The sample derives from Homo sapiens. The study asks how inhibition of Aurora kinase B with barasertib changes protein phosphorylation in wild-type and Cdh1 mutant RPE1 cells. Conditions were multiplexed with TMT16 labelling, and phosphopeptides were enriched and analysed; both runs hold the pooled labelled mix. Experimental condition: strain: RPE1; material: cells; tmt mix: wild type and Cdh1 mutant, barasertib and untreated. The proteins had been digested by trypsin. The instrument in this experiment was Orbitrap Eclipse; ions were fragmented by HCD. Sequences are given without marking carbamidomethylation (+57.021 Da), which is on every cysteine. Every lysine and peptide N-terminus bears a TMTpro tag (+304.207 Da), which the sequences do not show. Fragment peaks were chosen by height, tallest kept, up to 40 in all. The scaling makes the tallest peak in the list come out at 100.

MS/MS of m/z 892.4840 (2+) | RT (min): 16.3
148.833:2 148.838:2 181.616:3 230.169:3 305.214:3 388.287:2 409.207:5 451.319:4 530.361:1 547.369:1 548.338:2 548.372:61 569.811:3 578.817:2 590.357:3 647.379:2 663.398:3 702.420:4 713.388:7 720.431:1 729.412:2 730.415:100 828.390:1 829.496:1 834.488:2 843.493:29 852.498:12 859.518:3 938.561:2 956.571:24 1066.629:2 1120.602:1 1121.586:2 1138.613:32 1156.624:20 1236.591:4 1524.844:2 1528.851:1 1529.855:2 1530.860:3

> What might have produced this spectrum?
- ERGT(ph)PPVDPK (prob. 0.99)

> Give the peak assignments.
451.319 y1 +K | 548.372 y2 +P | 663.398 y3 +D | 859.518 y5 +PV | 956.571 y6 +P | 590.357 b2 +ER | 647.379 b3 +G | 828.390 b4 +T(ph) | 1236.591 b8 | 530.361 y2-18 | 938.561 y6-18 | 730.415 b4-98 | 1138.613 b8-98 | 569.811 b8-98(2+) | 843.493 parent-98(2+) | 409.207 PPVD internal | 305.214 tag ion